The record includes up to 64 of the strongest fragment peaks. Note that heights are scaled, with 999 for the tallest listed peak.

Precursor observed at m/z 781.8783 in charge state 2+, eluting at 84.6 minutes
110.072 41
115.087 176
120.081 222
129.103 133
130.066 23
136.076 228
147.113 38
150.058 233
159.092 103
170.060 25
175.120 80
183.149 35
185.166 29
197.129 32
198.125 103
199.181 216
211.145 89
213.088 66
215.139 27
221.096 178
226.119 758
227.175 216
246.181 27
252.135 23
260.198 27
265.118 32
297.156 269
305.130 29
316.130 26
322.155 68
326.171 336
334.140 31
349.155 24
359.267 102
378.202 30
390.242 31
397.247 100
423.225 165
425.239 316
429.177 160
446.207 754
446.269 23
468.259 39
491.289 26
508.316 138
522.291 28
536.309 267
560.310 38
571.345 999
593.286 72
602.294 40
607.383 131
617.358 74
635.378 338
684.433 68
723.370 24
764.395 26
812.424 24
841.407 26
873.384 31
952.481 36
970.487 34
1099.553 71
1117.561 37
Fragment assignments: 150.058 = y(1) +M; 221.096 = y(2) +A; 349.155 = y(3) +Q; 446.207 = y(4) +P; 593.286 = y(5) +F; 227.175 = b(2) +LL; 390.242 = b(3) +Y; 491.289 = b(4) +T; 812.424 = b(7) +SYA; 970.487 = b(9) +TG; 1117.561 = b(10) +F; 429.177 = y(4)-17; 560.310 = b(5)-18; 723.370 = b(6)-18; 952.481 = b(9)-18; 1099.553 = b(10)-18; 199.181 = a(2); 297.156 = internal PQA; 378.202 = internal LYT; 120.081 = imm. F; 136.076 = imm. Y
First choice: LLYTSYATGFPQAM
Match probability: 0.99
Error: -4.2 ppm | Explained intensity: 36% | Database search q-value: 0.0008 | Protein match: Tol-Pal system protein TolB (tolB, A1AZV4) | Protein positions: 240-253 | Protein's organism: Paracoccus denitrificans | Order not shown by the fragments: S5-A7, T8-G9

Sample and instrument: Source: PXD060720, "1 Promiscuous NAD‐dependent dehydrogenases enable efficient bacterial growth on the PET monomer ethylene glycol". Origin (species): Paracoccus denitrificans SD1. Sample conditions: material: cells. Cleavage enzyme: trypsin. Instrument: Orbitrap Exploris 480; fragmentation: HCD.